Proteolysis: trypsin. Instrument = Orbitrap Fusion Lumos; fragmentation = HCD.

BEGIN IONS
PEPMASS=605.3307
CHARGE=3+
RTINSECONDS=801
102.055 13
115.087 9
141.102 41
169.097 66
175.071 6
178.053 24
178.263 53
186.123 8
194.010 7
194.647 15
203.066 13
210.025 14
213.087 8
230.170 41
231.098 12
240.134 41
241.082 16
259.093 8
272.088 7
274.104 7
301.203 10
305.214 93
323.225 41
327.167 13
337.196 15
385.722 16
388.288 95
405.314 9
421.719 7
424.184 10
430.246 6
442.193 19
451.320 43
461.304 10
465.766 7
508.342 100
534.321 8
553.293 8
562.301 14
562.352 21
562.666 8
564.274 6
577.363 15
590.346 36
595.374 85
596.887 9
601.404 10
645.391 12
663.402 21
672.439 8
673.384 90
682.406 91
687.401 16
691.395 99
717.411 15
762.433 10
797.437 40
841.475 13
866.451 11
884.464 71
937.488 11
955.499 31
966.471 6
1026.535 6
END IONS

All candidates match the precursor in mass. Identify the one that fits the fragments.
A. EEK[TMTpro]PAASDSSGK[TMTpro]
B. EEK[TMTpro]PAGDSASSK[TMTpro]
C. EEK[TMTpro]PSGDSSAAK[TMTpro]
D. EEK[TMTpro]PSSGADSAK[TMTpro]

EEK[TMTpro]PAASDSSGK[TMTpro], listed as A. The matched b and y ions number 13 for A, 7 for B, 5 for C and 5 for D.

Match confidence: 99%
Peak identities:
| m/z | ion |
|---|---|
| 102.055 | a1 |
| 141.102 | int. PA-CO |
| 169.097 | int. PA |
| 175.071 | int. SS |
| 203.066 | int. SD |
| 231.098 | a2 |
| 240.134 | int. PAA |
| 241.082 | b2-H2O |
| 259.093 | b2 |
| 274.104 | int. ASD |
| 305.214 | cleaved tag |
| 327.167 | int. PAAS |
| 337.196 | b3-H2O^2 |
| 385.722 | b4-H2O^2 |
| 430.246 | b5^2 |
| 442.193 | int. PAASD |
| 451.320 | y1 |
| 465.766 | b6^2 |
| 508.342 | y2 |
| 553.293 | y9-H2O^2 |
| 562.301 | y9^2 |
| 562.352 | int. EK[TMTpro] |
| 577.363 | y3-H2O |
| 595.374 | y3 |
| 601.404 | int. K[TMTpro]PA |
| 663.402 | a3 |
| 672.439 | int. K[TMTpro]PAA |
| 673.384 | b3-H2O |
| 682.406 | y4 |
| 691.395 | b3 |
| 797.437 | y5 |
| 841.475 | b5-H2O |
| 866.451 | y6-H2O |
| 884.464 | y6 |
| 937.488 | y7-H2O |
| 955.499 | y7 |
| 1026.535 | y8 |